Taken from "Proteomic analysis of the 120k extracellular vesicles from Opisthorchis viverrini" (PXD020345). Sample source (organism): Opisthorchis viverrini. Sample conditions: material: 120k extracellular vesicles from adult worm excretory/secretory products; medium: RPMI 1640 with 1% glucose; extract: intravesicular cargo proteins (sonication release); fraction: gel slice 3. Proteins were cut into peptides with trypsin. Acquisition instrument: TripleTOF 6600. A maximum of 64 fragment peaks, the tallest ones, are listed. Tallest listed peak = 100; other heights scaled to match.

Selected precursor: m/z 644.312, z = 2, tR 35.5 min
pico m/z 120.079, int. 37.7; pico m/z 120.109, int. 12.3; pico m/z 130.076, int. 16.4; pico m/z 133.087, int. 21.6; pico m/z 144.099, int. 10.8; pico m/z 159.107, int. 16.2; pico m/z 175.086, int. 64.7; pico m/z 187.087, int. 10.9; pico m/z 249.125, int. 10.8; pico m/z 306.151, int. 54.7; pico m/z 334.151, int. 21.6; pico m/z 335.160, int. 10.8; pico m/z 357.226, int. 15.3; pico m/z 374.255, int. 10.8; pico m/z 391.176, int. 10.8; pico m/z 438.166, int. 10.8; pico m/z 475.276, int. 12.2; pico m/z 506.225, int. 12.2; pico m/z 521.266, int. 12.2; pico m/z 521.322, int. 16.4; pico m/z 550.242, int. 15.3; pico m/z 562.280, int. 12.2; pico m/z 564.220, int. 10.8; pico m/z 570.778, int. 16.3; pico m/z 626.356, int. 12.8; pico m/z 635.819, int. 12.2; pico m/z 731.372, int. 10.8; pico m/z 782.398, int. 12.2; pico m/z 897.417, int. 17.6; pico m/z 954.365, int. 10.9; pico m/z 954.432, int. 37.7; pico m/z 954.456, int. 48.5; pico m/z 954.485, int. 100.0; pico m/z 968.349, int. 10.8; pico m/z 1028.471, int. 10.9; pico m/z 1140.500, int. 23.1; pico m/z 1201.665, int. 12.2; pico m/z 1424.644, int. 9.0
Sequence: FWGDNFFNIK 99%
Modified residues: none
Molecular formula: C64H82N14O15
Calculated mass: 1286.6084 Da
Backbone bonds with an ion: 5 of 9
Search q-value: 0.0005
Taxon: Opisthorchis viverrini
Measured neutral mass: 1286.609 Da
Fragment matches: 120.079: imm F; 306.151: a2; 334.151: b2; 335.160: b2 M+1; 357.226: y3-NH3; 391.176: b3; 521.322: y4; 562.280: y9-NH3^2+; 570.778: y9^2+; 635.819: p-NH3^2+; 782.398: y6; 897.417: y7; 954.456: y8; 1140.500: y9